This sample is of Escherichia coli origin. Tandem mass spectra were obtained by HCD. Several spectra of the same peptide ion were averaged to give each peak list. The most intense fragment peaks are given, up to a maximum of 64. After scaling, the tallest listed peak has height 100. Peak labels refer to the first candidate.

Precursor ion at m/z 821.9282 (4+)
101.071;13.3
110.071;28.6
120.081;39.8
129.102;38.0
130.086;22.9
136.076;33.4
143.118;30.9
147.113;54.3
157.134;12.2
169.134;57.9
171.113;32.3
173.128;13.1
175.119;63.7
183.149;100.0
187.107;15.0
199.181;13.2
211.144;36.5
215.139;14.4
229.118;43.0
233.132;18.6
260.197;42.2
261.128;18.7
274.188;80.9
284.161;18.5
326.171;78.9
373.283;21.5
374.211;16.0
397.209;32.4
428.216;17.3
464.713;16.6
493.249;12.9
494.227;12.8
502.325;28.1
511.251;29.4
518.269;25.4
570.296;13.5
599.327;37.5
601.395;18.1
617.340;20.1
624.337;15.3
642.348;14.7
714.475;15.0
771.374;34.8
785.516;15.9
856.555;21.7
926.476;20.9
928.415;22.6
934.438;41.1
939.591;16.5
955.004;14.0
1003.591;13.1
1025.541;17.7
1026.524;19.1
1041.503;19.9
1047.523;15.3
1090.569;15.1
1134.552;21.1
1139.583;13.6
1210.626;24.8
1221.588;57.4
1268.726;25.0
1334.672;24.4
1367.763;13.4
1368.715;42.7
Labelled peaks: {"y1 +R": 175.12, "y5": 599.33, "y7 +GD": 771.37, "y8 +Y": 934.44, "y9 +L": 1047.52, "y10 +S": 1134.55, "y11 +S": 1221.59, "y12 +I": 1334.67, "b2 +LD": 229.12, "b8": 926.48, "b9 +V": 1025.54, "b10 +N": 1139.58, "b10(2+)": 570.30, "b11 +A": 1210.63, "PVS internal": 284.16, "immonium Q": 101.07, "immonium H": 110.07, "immonium F": 120.08, "immonium Y": 136.08}
Putative peptide: LDTFIQHAVNAVPVSGTSLISSLYGDSLSHR (probable)
Chemical formula: C145H230N40O47
Theoretical neutral mass: 3283.6837 Da
Intensity explained: 32%
From protein: Transcriptional repressor PaaX (paaX, P76086)